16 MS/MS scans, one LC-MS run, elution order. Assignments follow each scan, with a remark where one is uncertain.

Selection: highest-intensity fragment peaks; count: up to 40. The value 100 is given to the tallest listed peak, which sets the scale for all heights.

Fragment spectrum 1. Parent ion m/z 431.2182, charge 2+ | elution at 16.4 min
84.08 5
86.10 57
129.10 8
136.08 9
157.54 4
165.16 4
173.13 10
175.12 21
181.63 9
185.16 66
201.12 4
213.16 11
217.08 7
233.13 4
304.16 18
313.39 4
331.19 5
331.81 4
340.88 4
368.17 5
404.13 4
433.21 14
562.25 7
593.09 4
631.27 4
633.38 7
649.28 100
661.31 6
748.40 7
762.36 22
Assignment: VLSEEER
How sure: 50%
Lower-ranked matches: VISEEER (50%)
Labelled peaks for the first candidate:
84.08 5 ?
86.10 57 L/I immonium
129.10 8 ?
136.08 9 ?
157.54 4 ?
165.16 4 ?
173.13 10 int. LS-CO
175.12 21 y1
181.63 9 ?
185.16 66 a2
201.12 4 int. LS
213.16 11 b2
217.08 7 int. SE
233.13 4 ?
304.16 18 y2
313.39 4 ?
331.19 5 ?
331.81 4 ?
340.88 4 ?
368.17 5 ?
404.13 4 ?
433.21 14 y3
562.25 7 y4
593.09 4 ?
631.27 4 y5-H2O
633.38 7 ?
649.28 100 y5
661.31 6 ?
748.40 7 ?
762.36 22 y6

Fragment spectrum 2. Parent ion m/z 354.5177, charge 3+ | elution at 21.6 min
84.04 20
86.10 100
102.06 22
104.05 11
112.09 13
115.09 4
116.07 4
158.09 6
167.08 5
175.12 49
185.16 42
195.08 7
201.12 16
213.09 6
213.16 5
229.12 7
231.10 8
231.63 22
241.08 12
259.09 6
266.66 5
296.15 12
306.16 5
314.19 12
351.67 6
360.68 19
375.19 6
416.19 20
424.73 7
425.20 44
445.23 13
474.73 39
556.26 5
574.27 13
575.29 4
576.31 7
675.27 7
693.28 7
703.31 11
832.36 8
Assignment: LVEEEMRR
How sure: 99%
Lower-ranked matches: none
Modified residues: none
Elemental formula: C43H76N14O15S
Error: -2.1 ppm
Labelled peaks:
84.04 20 E-H2O immonium
86.10 100 L/I immonium
102.06 22 E immonium
104.05 11 M immonium
112.09 13 R-NH3 immonium
115.09 4 ?
116.07 4 ?
158.09 6 y1-NH3
167.08 5 ?
175.12 49 y1
185.16 42 a2
195.08 7 ?
201.12 16 int. VE-CO
213.09 6 ?
213.16 5 b2
229.12 7 int. VE
231.10 8 int. EE-CO
231.63 22 y3^2
241.08 12 int. EE-H2O
259.09 6 int. EE
266.66 5 ?
296.15 12 y4^2
306.16 5 ?
314.19 12 y2-NH3
351.67 6 y5-H2O^2
360.68 19 y5^2
375.19 6 ?
416.19 20 y6-H2O^2
424.73 7 ?
425.20 44 y6^2
445.23 13 y3-NH3
474.73 39 y7^2
556.26 5 ?
574.27 13 y4-NH3
575.29 4 ?
576.31 7 ?
675.27 7 ?
693.28 7 ?
703.31 11 y5-NH3
832.36 8 y6-NH3

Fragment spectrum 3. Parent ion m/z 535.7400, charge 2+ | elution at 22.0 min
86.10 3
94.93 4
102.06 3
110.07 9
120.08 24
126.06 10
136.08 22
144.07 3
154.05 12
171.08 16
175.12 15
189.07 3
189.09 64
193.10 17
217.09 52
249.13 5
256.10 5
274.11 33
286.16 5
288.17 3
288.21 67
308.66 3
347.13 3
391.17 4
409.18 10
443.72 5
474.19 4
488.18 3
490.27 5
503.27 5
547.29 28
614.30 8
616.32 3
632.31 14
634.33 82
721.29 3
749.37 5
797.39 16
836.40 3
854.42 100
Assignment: SEGYSGSDIR
How sure: 99%
Lower-ranked matches: none
Modified residues: none
Elemental formula: C43H67N13O19
Error: -2.0 ppm
Protein match: AT2G34560 protein (CCP1, B9DGC0)
Labelled peaks:
86.10 3 L/I immonium
94.93 4 ?
102.06 3 E immonium
110.07 9 ?
120.08 24 ?
126.06 10 ?
136.08 22 Y immonium
144.07 3 ?
154.05 12 ?
171.08 16 ?
175.12 15 y1
189.07 3 ?
189.09 64 a2
193.10 17 ?
217.09 52 b2
249.13 5 ?
256.10 5 b3-H2O
274.11 33 b3
286.16 5 ?
288.17 3 ?
288.21 67 y2
308.66 3 y6-H2O^2
347.13 3 int. SGSD
391.17 4 ?
409.18 10 ?
443.72 5 ?
474.19 4 ?
488.18 3 ?
490.27 5 y4
503.27 5 ?
547.29 28 y5
614.30 8 ?
616.32 3 y6-H2O
632.31 14 ?
634.33 82 y6
721.29 3 ?
749.37 5 ?
797.39 16 y7
836.40 3 y8-H2O
854.42 100 y8

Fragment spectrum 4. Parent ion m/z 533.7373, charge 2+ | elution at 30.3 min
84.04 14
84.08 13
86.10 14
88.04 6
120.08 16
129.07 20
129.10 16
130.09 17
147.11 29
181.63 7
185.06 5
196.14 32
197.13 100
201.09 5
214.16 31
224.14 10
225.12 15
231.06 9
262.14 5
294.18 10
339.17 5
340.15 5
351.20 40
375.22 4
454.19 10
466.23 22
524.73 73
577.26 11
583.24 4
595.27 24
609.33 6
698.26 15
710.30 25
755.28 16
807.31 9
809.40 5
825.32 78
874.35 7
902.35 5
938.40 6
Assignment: QIDDEDGFK
How sure: 99%
Lower-ranked matches: none
Modified residues: none
Elemental formula: C45H67N11O19
Error: -1.3 ppm
Labelled peaks:
84.04 14 E-H2O immonium
84.08 13 K-NH3 immonium
86.10 14 L/I immonium
88.04 6 D immonium
120.08 16 F immonium
129.07 20 ?
129.10 16 y1-H2O
130.09 17 y1-NH3
147.11 29 y1
181.63 7 ?
185.06 5 ?
196.14 32 ?
197.13 100 ?
201.09 5 ?
214.16 31 a2
224.14 10 b2-H2O
225.12 15 b2-NH3
231.06 9 int. DD
262.14 5 ?
294.18 10 y2
339.17 5 b3-H2O
340.15 5 b3-NH3
351.20 40 y3
375.22 4 ?
454.19 10 b4-H2O
466.23 22 y4
524.73 73 precursor-H2O^2
577.26 11 y5-H2O
583.24 4 b5-H2O
595.27 24 y5
609.33 6 ?
698.26 15 b6-H2O
710.30 25 y6
755.28 16 b7-H2O
807.31 9 y7-H2O
809.40 5 ?
825.32 78 y7
874.35 7 ?
902.35 5 b8-H2O
938.40 6 y8

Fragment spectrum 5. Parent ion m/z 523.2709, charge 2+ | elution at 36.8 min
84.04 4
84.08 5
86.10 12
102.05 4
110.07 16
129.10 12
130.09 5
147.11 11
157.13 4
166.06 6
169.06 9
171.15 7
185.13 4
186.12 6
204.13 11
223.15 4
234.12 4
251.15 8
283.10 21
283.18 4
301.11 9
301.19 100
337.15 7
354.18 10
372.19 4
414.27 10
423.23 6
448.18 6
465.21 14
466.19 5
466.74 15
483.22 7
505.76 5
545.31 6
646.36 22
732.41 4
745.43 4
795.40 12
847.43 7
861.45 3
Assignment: EGNVTMIPGK
How sure: 99%
Lower-ranked matches: none
Modified residues: none
Elemental formula: C44H76N12O15S
Error: -0.1 ppm
Protein match: Uncharacterized protein AT4g32930 (At4g32930, O82636)
Labelled peaks:
84.04 4 E-H2O immonium
84.08 5 K-NH3 immonium
86.10 12 L/I immonium
102.05 4 a1
110.07 16 ?
129.10 12 y1-H2O
130.09 5 y1-NH3
147.11 11 y1
157.13 4 ?
166.06 6 ?
169.06 9 b2-H2O
171.15 7 ?
185.13 4 ?
186.12 6 y2-H2O
204.13 11 y2
223.15 4 ?
234.12 4 ?
251.15 8 ?
283.10 21 b3-H2O
283.18 4 y3-H2O
301.11 9 b3
301.19 100 y3
337.15 7 ?
354.18 10 ?
372.19 4 int. GNVT
414.27 10 y4
423.23 6 ?
448.18 6 ?
465.21 14 ?
466.19 5 ?
466.74 15 ?
483.22 7 b5-H2O
505.76 5 ?
545.31 6 y5
646.36 22 y6
732.41 4 ?
745.43 4 y7
795.40 12 ?
847.43 7 ?
861.45 3 ?

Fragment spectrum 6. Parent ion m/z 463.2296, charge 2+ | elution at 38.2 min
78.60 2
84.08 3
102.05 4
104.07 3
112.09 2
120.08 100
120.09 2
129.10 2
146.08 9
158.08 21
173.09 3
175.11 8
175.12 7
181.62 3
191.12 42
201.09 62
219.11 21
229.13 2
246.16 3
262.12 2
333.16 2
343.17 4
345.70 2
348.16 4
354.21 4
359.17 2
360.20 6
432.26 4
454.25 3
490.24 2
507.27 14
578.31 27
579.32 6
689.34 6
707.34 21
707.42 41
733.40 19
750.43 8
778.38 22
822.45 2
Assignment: FAEAFNAR
How sure: 99%
Lower-ranked matches: none
Modified residues: none
Elemental formula: C42H60N12O12
Error: -0.8 ppm
Labelled peaks:
78.60 2 ?
84.08 3 ?
102.05 4 E immonium
104.07 3 ?
112.09 2 R-NH3 immonium
120.08 100 F immonium
120.09 2 ?
129.10 2 ?
146.08 9 ?
158.08 21 ?
173.09 3 int. AE-CO
175.11 8 ?
175.12 7 y1
181.62 3 ?
191.12 42 a2
201.09 62 int. AE
219.11 21 b2
229.13 2 y2-NH3
246.16 3 y2
262.12 2 int. FN
333.16 2 int. AFN
343.17 4 y3-NH3
345.70 2 ?
348.16 4 b3
354.21 4 ?
359.17 2 ?
360.20 6 y3
432.26 4 ?
454.25 3 ?
490.24 2 y4-NH3
507.27 14 y4
578.31 27 y5
579.32 6 ?
689.34 6 y6-H2O
707.34 21 ?
707.42 41 ?
733.40 19 ?
750.43 8 ?
778.38 22 y7
822.45 2 ?

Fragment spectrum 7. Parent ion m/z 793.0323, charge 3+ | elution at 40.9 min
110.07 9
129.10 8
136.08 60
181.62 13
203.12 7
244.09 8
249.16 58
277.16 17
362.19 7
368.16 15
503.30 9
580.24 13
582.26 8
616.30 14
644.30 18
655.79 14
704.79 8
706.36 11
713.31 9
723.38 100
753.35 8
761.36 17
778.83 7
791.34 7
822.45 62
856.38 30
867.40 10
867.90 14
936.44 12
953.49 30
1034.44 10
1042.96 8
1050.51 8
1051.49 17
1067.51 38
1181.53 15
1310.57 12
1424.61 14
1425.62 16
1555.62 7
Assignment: YLTEHPDPNNENMVGYNNKK
How sure: 90%
Lower-ranked matches: none
Modified residues: none
Elemental formula: C102H153N29O35S
Error: -2.3 ppm
Labelled peaks:
110.07 9 H immonium
129.10 8 y1-H2O
136.08 60 Y immonium
181.62 13 ?
203.12 7 ?
244.09 8 int. NE
249.16 58 a2
277.16 17 b2
362.19 7 y6^2
368.16 15 int. TEH
503.30 9 y4
580.24 13 ?
582.26 8 b10-H2O^2
616.30 14 ?
644.30 18 b5
655.79 14 b11^2
704.79 8 ?
706.36 11 y6-NH3
713.31 9 ?
723.38 100 y6
753.35 8 ?
761.36 17 y13^2
778.83 7 ?
791.34 7 ?
822.45 62 y7
856.38 30 b7
867.40 10 y15^2
867.90 14 y15^2 M+1
936.44 12 ?
953.49 30 y8
1034.44 10 ?
1042.96 8 ?
1050.51 8 y9-NH3
1051.49 17 ?
1067.51 38 ?
1181.53 15 b10
1310.57 12 b11
1424.61 14 b12
1425.62 16 b12 M+1
1555.62 7 ?

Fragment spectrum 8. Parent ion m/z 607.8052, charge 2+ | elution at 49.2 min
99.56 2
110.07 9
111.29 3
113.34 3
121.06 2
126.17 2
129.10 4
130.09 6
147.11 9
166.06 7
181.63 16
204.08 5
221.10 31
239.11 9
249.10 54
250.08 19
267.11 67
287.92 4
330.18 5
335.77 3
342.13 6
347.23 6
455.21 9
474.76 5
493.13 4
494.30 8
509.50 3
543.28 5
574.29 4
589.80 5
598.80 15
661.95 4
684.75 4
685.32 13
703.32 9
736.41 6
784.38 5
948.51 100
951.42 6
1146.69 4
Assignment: EHPDELFTVK
How sure: 99%
Lower-ranked matches: none
Modified residues: none
Elemental formula: C55H83N13O18
Error: -1.7 ppm
Labelled peaks:
99.56 2 ?
110.07 9 H immonium
111.29 3 ?
113.34 3 ?
121.06 2 ?
126.17 2 ?
129.10 4 y1-H2O
130.09 6 y1-NH3
147.11 9 y1
166.06 7 ?
181.63 16 ?
204.08 5 ?
221.10 31 ?
239.11 9 a2
249.10 54 b2-H2O
250.08 19 ?
267.11 67 b2
287.92 4 ?
330.18 5 ?
335.77 3 ?
342.13 6 int. PDE
347.23 6 y3
455.21 9 int. PDEL
474.76 5 y8^2
493.13 4 ?
494.30 8 y4
509.50 3 ?
543.28 5 y9^2
574.29 4 ?
589.80 5 ?
598.80 15 precursor-H2O^2
661.95 4 ?
684.75 4 ?
685.32 13 ?
703.32 9 ?
736.41 6 ?
784.38 5 ?
948.51 100 y8
951.42 6 b8-H2O
1146.69 4 ?

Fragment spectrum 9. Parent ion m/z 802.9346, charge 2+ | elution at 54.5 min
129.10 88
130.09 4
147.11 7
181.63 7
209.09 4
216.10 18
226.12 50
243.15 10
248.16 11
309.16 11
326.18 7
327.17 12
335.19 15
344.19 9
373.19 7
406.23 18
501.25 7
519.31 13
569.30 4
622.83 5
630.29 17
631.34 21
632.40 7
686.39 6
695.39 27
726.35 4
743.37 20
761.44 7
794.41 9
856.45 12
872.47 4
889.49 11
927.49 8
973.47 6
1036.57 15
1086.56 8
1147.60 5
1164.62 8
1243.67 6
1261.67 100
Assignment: TNKPQFQEIIASTK
How sure: 99%
Lower-ranked matches: none
Modified residues: none
Elemental formula: C71H117N19O23
Error: -1.4 ppm
Protein match: ATP synthase subunit alpha, chloroplastic (atpA, P56757)
Labelled peaks:
129.10 88 y1-H2O
130.09 4 y1-NH3
147.11 7 y1
181.63 7 ?
209.09 4 ?
216.10 18 b2
226.12 50 int. PQ
243.15 10 int. NK
248.16 11 y2
309.16 11 ?
326.18 7 b3-H2O
327.17 12 b3-NH3
335.19 15 y3
344.19 9 b3
373.19 7 int. PQF
406.23 18 y4
501.25 7 int. PQFQ
519.31 13 y5
569.30 4 b5
622.83 5 y11-NH3^2
630.29 17 int. PQFQE
631.34 21 y11^2
632.40 7 y6
686.39 6 y12-H2O^2
695.39 27 y12^2
726.35 4 ?
743.37 20 int. PQFQEI
761.44 7 y7
794.41 9 precursor-NH3^2
856.45 12 ?
872.47 4 y8-NH3
889.49 11 y8
927.49 8 ?
973.47 6 b8
1036.57 15 y9
1086.56 8 b9
1147.60 5 y10-NH3
1164.62 8 y10
1243.67 6 y11-H2O
1261.67 100 y11

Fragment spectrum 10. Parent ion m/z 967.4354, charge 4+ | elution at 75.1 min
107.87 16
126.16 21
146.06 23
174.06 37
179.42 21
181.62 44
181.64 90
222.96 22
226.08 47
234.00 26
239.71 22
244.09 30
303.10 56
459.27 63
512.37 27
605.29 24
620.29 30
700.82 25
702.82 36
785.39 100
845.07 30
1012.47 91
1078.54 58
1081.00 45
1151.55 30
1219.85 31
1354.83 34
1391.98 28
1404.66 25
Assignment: [+42.0106]-MENPSSSETSEISSVVHPNDGVHPNDGVHPNDGVQR
How sure: 90%
Lower-ranked matches: none
Modified residues: acetylation on the N-terminus
Elemental formula: C158H244N50O62S
Error: -1.9 ppm
Labelled peaks:
107.87 16 ?
126.16 21 ?
146.06 23 a1
174.06 37 b1
179.42 21 ?
181.62 44 ?
181.64 90 ?
222.96 22 ?
226.08 47 int. EN-H2O
234.00 26 ?
239.71 22 ?
244.09 30 int. EN
303.10 56 b2
459.27 63 y4
512.37 27 ?
605.29 24 ?
620.29 30 ?
700.82 25 ?
702.82 36 ?
785.39 100 y7
845.07 30 y24^3
1012.47 91 y19^2
1078.54 58 y10
1081.00 45 y20^2
1151.55 30 ?
1219.85 31 ?
1354.83 34 ?
1391.98 28 ?
1404.66 25 y13

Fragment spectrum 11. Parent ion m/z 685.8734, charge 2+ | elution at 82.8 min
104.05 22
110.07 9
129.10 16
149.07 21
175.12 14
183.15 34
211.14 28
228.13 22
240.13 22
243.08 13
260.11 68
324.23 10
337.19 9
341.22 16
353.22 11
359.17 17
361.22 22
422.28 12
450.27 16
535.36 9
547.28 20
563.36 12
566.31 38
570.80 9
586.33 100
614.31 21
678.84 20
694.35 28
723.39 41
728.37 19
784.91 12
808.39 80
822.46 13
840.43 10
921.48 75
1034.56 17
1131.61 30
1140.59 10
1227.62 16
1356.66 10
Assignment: [-17.0265]-QKPIINFADSVR
How sure: 99%
Lower-ranked matches: none
Modified residues: cyclisation to pyroglutamate on the N-terminus
Elemental formula: C62H99N17O18
Error: -2.3 ppm
Labelled peaks:
104.05 22 ?
110.07 9 ?
129.10 16 ?
149.07 21 ?
175.12 14 y1
183.15 34 ?
211.14 28 ?
228.13 22 ?
240.13 22 b2
243.08 13 ?
260.11 68 ?
324.23 10 int. PII
337.19 9 b3
341.22 16 int. IIN
353.22 11 ?
359.17 17 ?
361.22 22 y3
422.28 12 a4
450.27 16 b4
535.36 9 a5
547.28 20 y5
563.36 12 b5
566.31 38 y10^2
570.80 9 ?
586.33 100 ?
614.31 21 ?
678.84 20 ?
694.35 28 y6
723.39 41 ?
728.37 19 ?
784.91 12 ?
808.39 80 y7
822.46 13 ?
840.43 10 ?
921.48 75 y8
1034.56 17 y9
1131.61 30 y10
1140.59 10 ?
1227.62 16 ?
1356.66 10 ?

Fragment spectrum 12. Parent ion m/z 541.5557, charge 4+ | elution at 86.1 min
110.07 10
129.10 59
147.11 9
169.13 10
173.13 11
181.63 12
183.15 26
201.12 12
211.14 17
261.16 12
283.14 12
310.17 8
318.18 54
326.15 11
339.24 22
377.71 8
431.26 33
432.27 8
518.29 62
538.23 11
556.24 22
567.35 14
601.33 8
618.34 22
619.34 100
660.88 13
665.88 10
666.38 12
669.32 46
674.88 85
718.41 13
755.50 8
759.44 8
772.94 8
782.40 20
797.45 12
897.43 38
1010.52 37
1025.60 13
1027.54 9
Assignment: TSHTELLDLKPLPVTSLGNK
How sure: 99%
Lower-ranked matches: none
Modified residues: none
Elemental formula: C96H163N25O31
Error: -0.5 ppm
Labelled peaks:
110.07 10 H immonium
129.10 59 y1-H2O
147.11 9 y1
169.13 10 ?
173.13 11 int. VT-CO
181.63 12 ?
183.15 26 int. PL-CO
201.12 12 int. VT
211.14 17 int. PL
261.16 12 y2
283.14 12 ?
310.17 8 y6^2
318.18 54 y3
326.15 11 b3
339.24 22 int. LKP
377.71 8 ?
431.26 33 y4
432.27 8 ?
518.29 62 y5
538.23 11 b5-H2O
556.24 22 b5
567.35 14 ?
601.33 8 y6-H2O
618.34 22 b11^2
619.34 100 y6
660.88 13 ?
665.88 10 b12-H2O^2
666.38 12 b12-H2O^2 M+1
669.32 46 b6
674.88 85 b12^2
718.41 13 y7
755.50 8 ?
759.44 8 ?
772.94 8 b14^2
782.40 20 b7
797.45 12 y8-H2O
897.43 38 b8
1010.52 37 b9
1025.60 13 y10
1027.54 9 ?

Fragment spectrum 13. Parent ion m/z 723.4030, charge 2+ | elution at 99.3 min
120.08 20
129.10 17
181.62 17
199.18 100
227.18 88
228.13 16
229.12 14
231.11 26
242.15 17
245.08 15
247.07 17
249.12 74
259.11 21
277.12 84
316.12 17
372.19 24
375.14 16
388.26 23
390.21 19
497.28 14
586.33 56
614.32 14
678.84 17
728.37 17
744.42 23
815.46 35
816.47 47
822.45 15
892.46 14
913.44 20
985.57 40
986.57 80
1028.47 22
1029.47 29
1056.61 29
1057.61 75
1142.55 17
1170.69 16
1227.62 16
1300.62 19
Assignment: EFIAGLAENIGLAK
How sure: 90%
Lower-ranked matches: none
Modified residues: none
Elemental formula: C66H108N16O20
Error: -0.8 ppm
Labelled peaks:
120.08 20 F immonium
129.10 17 y1-H2O
181.62 17 ?
199.18 100 ?
227.18 88 ?
228.13 16 ?
229.12 14 ?
231.11 26 ?
242.15 17 int. IAG
245.08 15 ?
247.07 17 ?
249.12 74 a2
259.11 21 b2-H2O
277.12 84 b2
316.12 17 ?
372.19 24 b3-H2O
375.14 16 ?
388.26 23 y4
390.21 19 b3
497.28 14 ?
586.33 56 ?
614.32 14 ?
678.84 17 ?
728.37 17 ?
744.42 23 y7
815.46 35 y8
816.47 47 ?
822.45 15 ?
892.46 14 ?
913.44 20 ?
985.57 40 y10
986.57 80 ?
1028.47 22 ?
1029.47 29 ?
1056.61 29 y11
1057.61 75 ?
1142.55 17 ?
1170.69 16 ?
1227.62 16 ?
1300.62 19 ?

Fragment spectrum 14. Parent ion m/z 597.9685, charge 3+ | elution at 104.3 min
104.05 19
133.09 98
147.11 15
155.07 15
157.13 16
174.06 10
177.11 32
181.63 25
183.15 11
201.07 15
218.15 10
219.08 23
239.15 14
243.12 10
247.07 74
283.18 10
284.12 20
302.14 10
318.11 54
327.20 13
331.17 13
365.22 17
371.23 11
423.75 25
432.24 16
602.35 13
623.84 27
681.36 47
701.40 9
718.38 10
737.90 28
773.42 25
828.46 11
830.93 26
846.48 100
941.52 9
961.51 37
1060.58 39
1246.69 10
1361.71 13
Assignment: MDAIDSVVDPLRDFAK
How sure: 99%
Lower-ranked matches: none
Modified residues: none
Elemental formula: C78H126N20O26S
Error: -2.0 ppm
Labelled peaks:
104.05 19 M immonium
133.09 98 ?
147.11 15 y1
155.07 15 ?
157.13 16 ?
174.06 10 ?
177.11 32 ?
181.63 25 ?
183.15 11 ?
201.07 15 ?
218.15 10 y2
219.08 23 a2
239.15 14 ?
243.12 10 ?
247.07 74 b2
283.18 10 ?
284.12 20 int. DSV-H2O
302.14 10 int. DSV
318.11 54 b3
327.20 13 ?
331.17 13 ?
365.22 17 y3
371.23 11 ?
423.75 25 y7^2
432.24 16 ?
602.35 13 ?
623.84 27 y11^2
681.36 47 y12^2
701.40 9 ?
718.38 10 ?
737.90 28 y13^2
773.42 25 y14^2
828.46 11 y7-H2O
830.93 26 y15^2
846.48 100 y7
941.52 9 ?
961.51 37 y8
1060.58 39 y9
1246.69 10 y11
1361.71 13 y12

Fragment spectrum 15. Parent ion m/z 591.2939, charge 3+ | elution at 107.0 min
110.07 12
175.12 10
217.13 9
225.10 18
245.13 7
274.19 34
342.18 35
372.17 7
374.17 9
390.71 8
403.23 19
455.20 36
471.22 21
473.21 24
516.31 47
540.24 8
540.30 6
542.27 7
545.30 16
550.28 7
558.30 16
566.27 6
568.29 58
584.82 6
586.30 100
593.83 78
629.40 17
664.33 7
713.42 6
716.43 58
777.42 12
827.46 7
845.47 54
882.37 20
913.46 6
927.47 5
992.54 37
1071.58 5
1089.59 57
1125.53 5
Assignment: [-17.0265]-QFHGLSNDILM[+15.9949]QLEK
How sure: 90%
Lower-ranked matches: none
Modified residues: cyclisation to pyroglutamate on the N-terminus and oxidation on M11
Elemental formula: C78H122N20O25S
Error: -0.7 ppm
Labelled peaks:
110.07 12 H immonium
175.12 10 ?
217.13 9 ?
225.10 18 ?
245.13 7 ?
274.19 34 ?
342.18 35 ?
372.17 7 ?
374.17 9 ?
390.71 8 ?
403.23 19 ?
455.20 36 ?
471.22 21 ?
473.21 24 ?
516.31 47 ?
540.24 8 ?
540.30 6 ?
542.27 7 ?
545.30 16 ?
550.28 7 ?
558.30 16 ?
566.27 6 b5
568.29 58 ?
584.82 6 ?
586.30 100 ?
593.83 78 ?
629.40 17 ?
664.33 7 y5
713.42 6 y6-CH4SO
716.43 58 ?
777.42 12 y6
827.46 7 ?
845.47 54 ?
882.37 20 b8
913.46 6 ?
927.47 5 ?
992.54 37 ?
1071.58 5 ?
1089.59 57 ?
1125.53 5 ?
Probable co-eluting peptide: HSFTIPPFESLIEVR (3+, m/z 591.32): y1 at 175.12, b2 at 225.10, y2 at 274.19, b3 at 372.17, y3 at 403.23, b4 at 473.21, y4 at 516.31, b5 at 586.30, y5 at 629.40, y6 at 716.43, y7 at 845.47, b8 at 927.47, y8 at 992.54, y9 at 1089.59

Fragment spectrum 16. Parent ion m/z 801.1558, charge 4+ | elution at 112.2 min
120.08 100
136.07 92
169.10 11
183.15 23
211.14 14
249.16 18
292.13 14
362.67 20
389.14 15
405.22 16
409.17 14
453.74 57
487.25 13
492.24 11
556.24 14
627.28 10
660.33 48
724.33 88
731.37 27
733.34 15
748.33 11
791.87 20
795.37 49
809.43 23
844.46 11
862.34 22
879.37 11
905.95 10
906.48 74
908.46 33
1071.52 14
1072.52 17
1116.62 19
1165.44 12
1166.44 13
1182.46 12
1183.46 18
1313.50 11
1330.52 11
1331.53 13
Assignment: QYIDEDHTLHFTVPIFEPLPPQYFVR
How sure: 60%
Lower-ranked matches: none
Labelled peaks:
120.08 100 F immonium
136.07 92 Y immonium
169.10 11 ?
183.15 23 int. PI-CO
211.14 14 int. PI
249.16 18 ?
292.13 14 b2
362.67 20 ?
389.14 15 ?
405.22 16 b3
409.17 14 ?
453.74 57 y7^2
487.25 13 int. PIFE
492.24 11 ?
556.24 14 ?
627.28 10 ?
660.33 48 ?
724.33 88 ?
731.37 27 ?
733.34 15 ?
748.33 11 ?
791.87 20 ?
795.37 49 ?
809.43 23 y6
844.46 11 ?
862.34 22 ?
879.37 11 ?
905.95 10 ?
906.48 74 y7
908.46 33 ?
1071.52 14 ?
1072.52 17 ?
1116.62 19 y9
1165.44 12 ?
1166.44 13 ?
1182.46 12 ?
1183.46 18 ?
1313.50 11 ?
1330.52 11 ?
1331.53 13 ?
Probable co-eluting peptide: QYNLDNMMDGFYIAPAFM[+15.9949]DK (3+, m/z 800.68): y3 at 409.17, y4 at 556.24, y5 at 627.28, y6 at 724.33, b6 at 748.33, y7 at 795.37, b7 at 879.37, y9 at 1071.52, b10 at 1182.46

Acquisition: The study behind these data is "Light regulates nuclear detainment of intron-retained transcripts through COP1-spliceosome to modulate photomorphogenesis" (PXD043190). The sample originates from Arabidopsis thaliana. Sample conditions: genotype: DCS3 overexpression (HA tag); treatment: immunoprecipitation bait DCS3 (HA tag). The digest was prepared with trypsin. MS2 spectra: HCD, acquired on Orbitrap Fusion.